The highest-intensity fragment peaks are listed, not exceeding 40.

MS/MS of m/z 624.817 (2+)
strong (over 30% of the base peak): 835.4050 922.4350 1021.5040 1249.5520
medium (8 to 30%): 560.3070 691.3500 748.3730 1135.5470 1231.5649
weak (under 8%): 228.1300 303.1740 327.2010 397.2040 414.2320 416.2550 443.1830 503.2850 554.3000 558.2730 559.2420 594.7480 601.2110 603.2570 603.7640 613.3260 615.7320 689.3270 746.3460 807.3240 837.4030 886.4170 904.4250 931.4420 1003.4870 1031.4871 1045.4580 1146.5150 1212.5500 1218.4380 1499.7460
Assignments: 303.1740 -> y3, 416.2550 -> y4, 503.2850 -> y5, 560.3070 -> y6, 691.3500 -> y7, 748.3730 -> y8, 835.4050 -> y9, 922.4350 -> y10, 1021.5040 -> y11, 1135.5470 -> y12, 228.1300 -> b2, 327.2010 -> b3, 414.2320 -> b4, 689.3270 -> b7, 746.3460 -> b8, 1003.4870 -> b11, 904.4250 -> y10-H2O, 397.2040 -> b4-NH3
Proposed peptides:
1) INVSSGMGSIGAR 0.99
Modified residues: none
Molecular formula: C50H89N17O18S
Calculated mass: 1247.6292 Da
Intensity explained: 71%
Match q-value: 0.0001
Observed mass: 1247.619 Da
Peptide ends: one end was not made by the enzyme

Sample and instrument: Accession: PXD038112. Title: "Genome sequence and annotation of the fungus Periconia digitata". Sample source (organism): Periconia digitata. Experimental condition: strain: Y3 (CNCM I-4278); material: mycelium. Protease: trypsin. What were the spectra measured on? timsTOF Pro.